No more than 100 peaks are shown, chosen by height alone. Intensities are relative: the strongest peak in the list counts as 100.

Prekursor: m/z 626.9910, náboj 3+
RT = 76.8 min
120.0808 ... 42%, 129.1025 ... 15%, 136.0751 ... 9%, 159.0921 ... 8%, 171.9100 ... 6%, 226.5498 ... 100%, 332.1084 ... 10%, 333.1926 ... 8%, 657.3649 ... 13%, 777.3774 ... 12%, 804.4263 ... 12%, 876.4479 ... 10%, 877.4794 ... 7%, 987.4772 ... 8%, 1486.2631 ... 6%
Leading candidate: AADKSALFAQVSDEIWK, probability 90%
Mods: none
Elemental formula: C85H131N21O27
Calculated monoisotopic mass: 1877.9523 Da
Share of listed intensity explained: 47%
Bonds covered: 4 of 16
Measured neutral mass: 1877.951 Da
Stretches of unproven order: A1-F8, A9-Q10, S12-I15, W16-K17
Annotation:
- 120.0808: imm F
- 129.1025: y1-H2O
- 159.0921: imm W
- 332.1084: SDE internal
- 333.1926: y2
- 777.3774: y6
- 804.4263: b8
- 876.4479: y7
- 987.4772: y8-NH3

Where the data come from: The sample under study is from Fomitopsis pinicola. enzyme=trypsin. Which instrument? Orbitrap Exploris 480.